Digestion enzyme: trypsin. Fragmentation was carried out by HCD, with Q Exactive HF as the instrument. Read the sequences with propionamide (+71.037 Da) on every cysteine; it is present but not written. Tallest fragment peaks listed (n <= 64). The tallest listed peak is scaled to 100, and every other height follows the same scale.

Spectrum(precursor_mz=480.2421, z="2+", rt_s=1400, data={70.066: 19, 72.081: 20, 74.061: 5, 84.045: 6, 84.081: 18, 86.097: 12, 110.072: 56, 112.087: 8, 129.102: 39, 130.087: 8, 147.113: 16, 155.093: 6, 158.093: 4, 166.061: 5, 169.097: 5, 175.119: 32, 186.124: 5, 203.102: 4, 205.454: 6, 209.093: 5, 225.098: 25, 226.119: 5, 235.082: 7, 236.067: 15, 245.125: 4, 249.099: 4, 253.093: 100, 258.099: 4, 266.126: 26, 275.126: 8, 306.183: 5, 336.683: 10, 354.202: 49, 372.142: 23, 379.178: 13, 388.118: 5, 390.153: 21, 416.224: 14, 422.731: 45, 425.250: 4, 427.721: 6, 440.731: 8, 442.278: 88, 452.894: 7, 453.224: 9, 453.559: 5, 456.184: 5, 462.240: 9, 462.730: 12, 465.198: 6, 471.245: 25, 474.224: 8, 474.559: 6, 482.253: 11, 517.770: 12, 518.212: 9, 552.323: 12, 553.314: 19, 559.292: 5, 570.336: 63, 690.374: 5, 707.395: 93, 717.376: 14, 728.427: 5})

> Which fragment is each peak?
175.12 y1 +R | 442.28 y4 +PLG | 570.34 y5 +Q | 707.40 y6 +H | 354.20 y6²⁺ | 422.73 y7²⁺ +H | 253.09 b2 +DH | 390.15 b3 +H | 518.21 b4 +Q | 158.09 y1-NH3 | 425.25 y4-NH3 | 553.31 y5-NH3 | 690.37 y6-NH3 | 235.08 b2-H2O | 372.14 b3-H2O | 225.10 a2 | 226.12 int QP | 266.13 int HQ | 275.13 int HH | 70.07 P immonium | 84.05 Q-NH3 immonium | 86.10 L/I immonium | 110.07 H immonium | 112.09 R-NH3 immonium

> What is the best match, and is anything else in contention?
DHHQPLGR [almost certain]